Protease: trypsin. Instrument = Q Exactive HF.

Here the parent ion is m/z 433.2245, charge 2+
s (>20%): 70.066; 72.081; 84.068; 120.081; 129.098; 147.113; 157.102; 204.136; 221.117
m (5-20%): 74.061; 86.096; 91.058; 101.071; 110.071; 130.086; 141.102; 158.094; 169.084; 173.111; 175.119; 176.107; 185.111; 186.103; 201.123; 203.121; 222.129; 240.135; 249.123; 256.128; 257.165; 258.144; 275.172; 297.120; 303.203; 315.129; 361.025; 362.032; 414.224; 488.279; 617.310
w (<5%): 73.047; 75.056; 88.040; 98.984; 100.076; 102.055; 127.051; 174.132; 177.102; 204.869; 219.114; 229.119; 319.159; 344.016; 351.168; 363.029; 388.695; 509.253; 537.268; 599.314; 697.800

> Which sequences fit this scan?
TFEGQVGK (0.99)

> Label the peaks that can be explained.
m/z 72.081: imm(V)
m/z 74.061: a1
m/z 101.071: imm(Q)
m/z 102.055: imm(E)
m/z 120.081: imm(F)
m/z 130.086: y1-NH3
m/z 147.113: y1
m/z 204.136: y2
m/z 249.123: b2
m/z 297.120: int. EGQ-H2O
m/z 303.203: y3
m/z 315.129: int. EGQ
m/z 488.279: y5
m/z 599.314: y6-H2O

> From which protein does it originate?
Cell shape-determining protein (SPD_1380, A0A0H2ZR55, Streptococcus pneumoniae), residues 514 to 521.

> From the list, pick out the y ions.
y1, y2, y3 and y5.